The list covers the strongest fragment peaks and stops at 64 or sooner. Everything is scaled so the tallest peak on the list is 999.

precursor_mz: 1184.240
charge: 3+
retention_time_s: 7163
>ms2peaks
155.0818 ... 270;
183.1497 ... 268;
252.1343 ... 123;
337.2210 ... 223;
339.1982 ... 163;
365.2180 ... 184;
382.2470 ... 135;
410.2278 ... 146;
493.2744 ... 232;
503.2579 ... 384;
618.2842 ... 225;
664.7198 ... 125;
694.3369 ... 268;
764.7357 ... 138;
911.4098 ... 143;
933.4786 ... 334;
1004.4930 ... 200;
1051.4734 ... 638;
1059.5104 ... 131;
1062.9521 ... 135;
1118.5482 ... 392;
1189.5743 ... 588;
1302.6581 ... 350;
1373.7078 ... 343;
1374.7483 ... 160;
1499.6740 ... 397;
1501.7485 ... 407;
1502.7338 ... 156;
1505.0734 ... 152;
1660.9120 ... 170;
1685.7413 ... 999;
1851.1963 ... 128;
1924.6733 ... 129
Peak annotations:
y4 503.2579
y4²⁺ 252.1343
y5 618.2842
y8 933.4786
y9 1004.4930
y10 1118.5482
y11 1189.5743
y12 1302.6581
y13 1373.7078
y14 1501.7485
b6 694.3369
b9 1051.4734
b13 1499.6740
b15 1685.7413
b17-H2O²⁺ 911.4098
int. PG 155.0818
int. PGPI 365.2180
int. PGPIQ 493.2744
Match: RHAEAELEDYLGDADPGPIQALANATTLDEAQR
Est. probability: 90%
Modifications: none
Elemental formula: C150H236N44O56
Bonds covered: 13 of 32
Residues whose order the peaks leave open: R1-E6, L7-D9, Y10-D13, A14-D15, P16-I19, T26-L28, E30-R33

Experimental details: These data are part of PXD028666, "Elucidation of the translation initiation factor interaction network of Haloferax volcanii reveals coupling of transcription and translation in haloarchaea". Species: Haloferax volcanii. The sample: material: cytoplasmic extract, nickel affinity eluate; extract: His6-tag co-affinity isolation, tryptic digest. Digestion of the proteins employed trypsin. Spectra were recorded on LTQ Orbitrap Velos using HCD fragmentation.